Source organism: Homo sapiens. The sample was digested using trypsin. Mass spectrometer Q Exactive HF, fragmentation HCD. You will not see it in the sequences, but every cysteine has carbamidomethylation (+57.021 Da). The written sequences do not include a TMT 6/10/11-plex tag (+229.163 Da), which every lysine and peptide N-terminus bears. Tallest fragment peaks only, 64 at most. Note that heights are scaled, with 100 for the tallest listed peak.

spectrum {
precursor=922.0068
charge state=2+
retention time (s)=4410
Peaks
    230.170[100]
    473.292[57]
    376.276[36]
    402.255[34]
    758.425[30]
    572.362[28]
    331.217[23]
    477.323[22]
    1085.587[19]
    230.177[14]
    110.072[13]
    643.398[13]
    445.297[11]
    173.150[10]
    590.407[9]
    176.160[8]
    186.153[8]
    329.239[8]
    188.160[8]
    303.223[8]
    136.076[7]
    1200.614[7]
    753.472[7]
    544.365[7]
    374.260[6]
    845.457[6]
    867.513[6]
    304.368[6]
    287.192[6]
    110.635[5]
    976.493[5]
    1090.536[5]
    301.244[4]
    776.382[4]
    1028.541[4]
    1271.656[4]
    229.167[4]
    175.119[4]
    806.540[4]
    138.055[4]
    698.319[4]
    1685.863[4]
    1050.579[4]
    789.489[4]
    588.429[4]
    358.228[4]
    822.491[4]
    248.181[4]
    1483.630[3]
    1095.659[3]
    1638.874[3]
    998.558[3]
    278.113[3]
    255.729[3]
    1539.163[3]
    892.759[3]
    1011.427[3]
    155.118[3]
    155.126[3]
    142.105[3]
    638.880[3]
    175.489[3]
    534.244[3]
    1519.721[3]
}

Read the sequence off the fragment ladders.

The precursor, m/z 922.0068 with charge state 2+, has neutral mass 1841.999 Da.

y ladder from the C-terminus, baseline water + proton = 19.018:
y1 376.276: +357.258 = K(+229.16)
y2 477.323: +101.047 = T
y3 590.407: +113.084 = L/I
y4 753.472: +163.065 = Y
y5 867.513: +114.041 = N
y6 998.558: +131.045 = M
y7 1085.587: +87.029 = S
y8 1200.614: +115.027 = maybe D
y9 1271.656: +71.042 = A
Remainder from the last y ion to MH+: 571.35 = a gap (could be R + W, after taking off the terminal +229.16, in either order)

Stepping through the b ions from the N-terminus, beginning from a proton (1.007):
b1 331.217: +330.210 = T with the terminal +229.16
b2 402.255: +71.038 = A
b3 473.292: +71.037 = A
b4 572.362: +99.070 = V
b5 643.398: +71.036 = A
b6 758.425: +115.027 = maybe D
b7 845.457: +87.032 = S
b8 976.493: +131.036 = M
b9 1090.536: +114.043 = N

Reading, N- to C-terminus: TAAVA[115.027]SMNYLTK (unresolved stretches are given as masses). L stands for leucine or isoleucine, which have the same mass.

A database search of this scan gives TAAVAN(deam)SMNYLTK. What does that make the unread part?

Gap 115.027 -> N(deam) (115.027)
The whole peptide comes to 1841.996 Da, against 1841.999 measured.

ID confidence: firm, 99%
Assignments:
230.170  intact tag
473.292  b3
376.276  y1
402.255  b2
758.425  b6
572.362  b4
331.217  b1
477.323  y2
1085.587  y7
643.398  b5
445.297  a3
590.407  y3
303.223  a1
136.076  Y immonium
1200.614  y8
753.472  y4
544.365  a4
374.260  a2
845.457  b7
867.513  y5
976.493  b8
1090.536  b9
1271.656  y9
998.558  y6
278.113  internal-NY